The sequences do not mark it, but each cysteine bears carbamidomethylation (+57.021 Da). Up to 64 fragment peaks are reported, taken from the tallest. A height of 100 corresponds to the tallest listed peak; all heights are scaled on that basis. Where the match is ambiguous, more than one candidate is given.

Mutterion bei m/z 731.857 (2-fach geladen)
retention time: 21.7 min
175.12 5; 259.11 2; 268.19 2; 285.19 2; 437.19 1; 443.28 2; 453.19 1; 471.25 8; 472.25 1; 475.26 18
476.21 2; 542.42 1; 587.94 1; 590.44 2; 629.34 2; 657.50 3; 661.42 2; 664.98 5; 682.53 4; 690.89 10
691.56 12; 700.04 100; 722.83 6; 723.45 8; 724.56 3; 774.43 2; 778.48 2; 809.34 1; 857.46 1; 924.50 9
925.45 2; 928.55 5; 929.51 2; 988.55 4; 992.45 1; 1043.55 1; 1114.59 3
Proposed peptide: QRADAM[Oxidation]LADAQTR (prob. 0.99)
PTMs: oxidation on M6 | Elemental formula: C57H99N21O22S | Calculated mass: 1461.6994 Da | Bond coverage: 4 of 12 | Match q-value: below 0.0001 | Protein match: Cell wall synthesis protein Wag31 (wag31, A0R006) | Observed mass: 1461.699 Da | Order not shown by the fragments: Q1-R2, A3-D4, A5-D9, A10-T12
Annotation: 175.12 y1, 259.11 y2-NH3, 268.19 b2-NH3, 285.19 b2, 471.25 b4, 472.25 b4 iso1, 475.26 y4, 476.21 y4 iso1, 722.83 precursor-H2O++, 988.55 b9

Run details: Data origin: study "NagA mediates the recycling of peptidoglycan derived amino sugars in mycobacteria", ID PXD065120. Organism: Mycolicibacterium smegmatis. Sample conditions: material: whole cells; medium: Middlebrook 7H9; time: mid-exponential phase (OD600 0.8); genotype: wild type. The proteins were cleaved with trypsin. The instrument in this experiment was Orbitrap Fusion. Fragments were measured at unit resolution, so match them within 0.5 m/z.